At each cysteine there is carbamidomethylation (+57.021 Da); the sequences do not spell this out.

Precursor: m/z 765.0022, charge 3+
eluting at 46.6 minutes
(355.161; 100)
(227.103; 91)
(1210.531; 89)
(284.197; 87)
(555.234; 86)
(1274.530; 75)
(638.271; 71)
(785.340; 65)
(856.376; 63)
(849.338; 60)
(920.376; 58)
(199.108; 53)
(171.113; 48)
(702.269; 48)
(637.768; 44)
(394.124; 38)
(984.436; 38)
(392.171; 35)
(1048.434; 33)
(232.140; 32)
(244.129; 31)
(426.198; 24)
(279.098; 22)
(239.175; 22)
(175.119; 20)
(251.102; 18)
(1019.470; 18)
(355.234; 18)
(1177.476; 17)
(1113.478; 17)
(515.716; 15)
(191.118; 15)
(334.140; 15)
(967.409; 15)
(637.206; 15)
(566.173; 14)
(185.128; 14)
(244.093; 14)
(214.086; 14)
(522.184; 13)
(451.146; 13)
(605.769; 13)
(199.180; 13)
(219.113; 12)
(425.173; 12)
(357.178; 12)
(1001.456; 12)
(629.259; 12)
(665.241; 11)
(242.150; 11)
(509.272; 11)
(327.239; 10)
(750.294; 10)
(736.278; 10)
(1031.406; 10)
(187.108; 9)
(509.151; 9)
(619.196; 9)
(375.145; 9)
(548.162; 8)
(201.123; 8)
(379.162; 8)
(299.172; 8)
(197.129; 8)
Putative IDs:
- GLLAGDYDDVPEQAFM(ox)YCGR: very strong
Modifications: oxidation on M16; Error: +0.9 ppm; Backbone bonds with an ion: 13 of 19; From protein: ATP synthase subunit beta (atpD, B6EHG4); Species: Aliivibrio salmonicida; Stretches of unproven order: G1-L2, G5-V10
Assigned peaks:
(355.161; 100) [internal PEQ]
(227.103; 91) [internal PE]
(1210.531; 89) [y10-CH4SO+]
(284.197; 87) [b3+]
(555.234; 86) [y4+]
(1274.530; 75) [y10+]
(638.271; 71) [y5-CH4SO+]
(785.340; 65) [y6-CH4SO+]
(856.376; 63) [y7-CH4SO+]
(849.338; 60) [y6+]
(920.376; 58) [y7+]
(199.108; 53) [internal PE-CO]
(171.113; 48) [b2+]
(702.269; 48) [y5+]
(637.768; 44) [y10++]
(394.124; 38) [internal DYD]
(984.436; 38) [y8-CH4SO+]
(392.171; 35) [y3+]
(1048.434; 33) [y8+]
(232.140; 32) [y2+]
(244.129; 31) [?]
(426.198; 24) [internal PEQA]
(279.098; 22) [internal DY]
(239.175; 22) [?]
(175.119; 20) [y1+]
(251.102; 18) [internal DY-CO]
(1019.470; 18) [b10+]
(355.234; 18) [b4+]
(1177.476; 17) [y9+]
(1113.478; 17) [y9-CH4SO+]
(515.716; 15) [?]
(191.118; 15) [internal AF-CO]
(334.140; 15) [?]
(967.409; 15) [?]
(637.206; 15) [?]
(566.173; 14) [?]
(185.128; 14) [internal LA]
(244.093; 14) [internal AGD]
(214.086; 14) [?]
(522.184; 13) [?]
(451.146; 13) [internal GDYD]
(605.769; 13) [y10-CH4SO++]
(199.180; 13) [?]
(219.113; 12) [internal AF]
(425.173; 12) [y6++]
(357.178; 12) [internal LAGD]
(1001.456; 12) [b10-H2O+]
(629.259; 12) [y10-NH3++]
(665.241; 11) [?]
(242.150; 11) [internal LAG]
(509.272; 11) [b6-H2O+]
(327.239; 10) [a4+]
(750.294; 10) [?]
(736.278; 10) [?]
(1031.406; 10) [y8-NH3+]
(187.108; 9) [?]
(509.151; 9) [internal DYDD]
(619.196; 9) [?]
(375.145; 9) [y3-NH3+]
(548.162; 8) [?]
(201.123; 8) [?]
(379.162; 8) [?]
(299.172; 8) [?]
(197.129; 8) [internal VP]

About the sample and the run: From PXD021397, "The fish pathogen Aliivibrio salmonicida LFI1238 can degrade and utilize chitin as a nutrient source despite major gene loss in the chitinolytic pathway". Organism of origin: Aliivibrio salmonicida LFI1238. Sample details: strain: LFI1238; medium: minimal medium with 1% beta-chitin as sole carbon source; time: mid-exponential phase. The peptides come from proteins digested with trypsin. The spectra come from Q Exactive, and fragmentation was by HCD.